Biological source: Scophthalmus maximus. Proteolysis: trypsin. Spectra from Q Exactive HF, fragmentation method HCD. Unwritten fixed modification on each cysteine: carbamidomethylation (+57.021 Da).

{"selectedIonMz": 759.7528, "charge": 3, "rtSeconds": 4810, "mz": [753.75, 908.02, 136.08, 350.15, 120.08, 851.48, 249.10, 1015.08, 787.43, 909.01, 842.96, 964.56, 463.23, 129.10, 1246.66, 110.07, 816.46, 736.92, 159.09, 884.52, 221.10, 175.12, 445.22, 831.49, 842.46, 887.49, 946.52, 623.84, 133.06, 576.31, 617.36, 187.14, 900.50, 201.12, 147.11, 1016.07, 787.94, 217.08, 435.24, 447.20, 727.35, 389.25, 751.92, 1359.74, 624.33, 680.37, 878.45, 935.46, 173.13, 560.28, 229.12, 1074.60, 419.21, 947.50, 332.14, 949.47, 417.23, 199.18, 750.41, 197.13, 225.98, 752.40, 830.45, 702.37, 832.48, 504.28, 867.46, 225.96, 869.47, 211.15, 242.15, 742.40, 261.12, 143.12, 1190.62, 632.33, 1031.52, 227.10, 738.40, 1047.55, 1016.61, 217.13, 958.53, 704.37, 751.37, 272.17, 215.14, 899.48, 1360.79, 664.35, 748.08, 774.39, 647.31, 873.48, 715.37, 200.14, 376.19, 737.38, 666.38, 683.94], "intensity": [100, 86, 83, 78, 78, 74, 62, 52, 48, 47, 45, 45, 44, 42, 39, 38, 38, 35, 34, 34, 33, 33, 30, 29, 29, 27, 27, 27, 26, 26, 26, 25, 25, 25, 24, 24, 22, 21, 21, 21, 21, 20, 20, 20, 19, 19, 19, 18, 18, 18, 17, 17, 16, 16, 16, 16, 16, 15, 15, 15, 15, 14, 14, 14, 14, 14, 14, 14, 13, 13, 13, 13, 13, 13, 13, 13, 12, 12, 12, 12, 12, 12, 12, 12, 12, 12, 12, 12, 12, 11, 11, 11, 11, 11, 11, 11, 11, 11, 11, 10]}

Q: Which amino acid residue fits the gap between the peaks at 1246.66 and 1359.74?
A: Gap 113.08: leucine or isoleucine (L/I), residue mass 113.08.

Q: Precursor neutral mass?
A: 2276.237 Da; that is (m/z − 1.00728) times 3.

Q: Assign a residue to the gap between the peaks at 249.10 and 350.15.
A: The two peaks differ by 101.05; this matches threonine (T), residue mass 101.05.

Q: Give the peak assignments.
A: 175.12 = y1; 389.25 = y3; 504.28 = y4; 617.36 = y5; 831.49 = y7; 946.52 = y8; 1246.66 = y11; 623.84 = y11++; 1359.74 = y12; 680.37 = y12++; 736.92 = y13++; 851.48 = y15++; 908.02 = y16++; 964.56 = y17++; 1015.08 = y18++; 249.10 = b2; 350.15 = b3; 463.23 = b4; 576.31 = b5; 704.37 = b6; 887.49 = b16++; 842.46 = y15-H2O++; 842.96 = y15-NH3++; 332.14 = b3-H2O; 445.22 = b4-H2O; 900.50 = b8-H2O; 715.37 = b13-NH3++; 221.10 = a2; 435.24 = a4; 753.75 = p-H2O+++; 201.12 = int ID-CO; 217.08 = int DT; 229.12 = int ID; 242.15 = int LQ; 110.07 = imm. H

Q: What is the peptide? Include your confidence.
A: {"(pyro)-QHTLLQTLLGDKDTLIDTLR": "99%"}

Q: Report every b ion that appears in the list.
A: b2, b3, b4, b5, b6 and b16.

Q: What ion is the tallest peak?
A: What appears at m/z 753.75 is p-H2O+++, namely the whole peptide after loss of water.

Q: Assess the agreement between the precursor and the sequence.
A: Computed m/z 759.7531, giving -0.5 ppm error.